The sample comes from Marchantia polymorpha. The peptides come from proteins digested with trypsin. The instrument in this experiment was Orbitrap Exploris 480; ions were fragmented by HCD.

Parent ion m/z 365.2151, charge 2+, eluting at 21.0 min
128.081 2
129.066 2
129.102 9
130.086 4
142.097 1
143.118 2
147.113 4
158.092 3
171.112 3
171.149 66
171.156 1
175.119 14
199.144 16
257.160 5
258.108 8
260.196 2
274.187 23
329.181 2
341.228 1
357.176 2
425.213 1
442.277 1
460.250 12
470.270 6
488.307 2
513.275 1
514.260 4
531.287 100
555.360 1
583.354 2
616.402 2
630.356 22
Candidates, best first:
#1 VVAGEVR, confident, 99%
Mods: none | Intensity explained: 87% | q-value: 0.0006 | Observed mass: 728.416 Da
Matched peaks:
175.119: y1
274.187: y2
460.250: y4
531.287: y5
630.356: y6
199.144: b2
158.092: y1-NH3
257.160: y2-NH3
513.275: y5-H2O
514.260: y5-NH3
171.149: a2
129.066: internal AG
143.118: internal VA-CO
171.112: internal VA
258.108: internal AGE
357.176: internal VAGE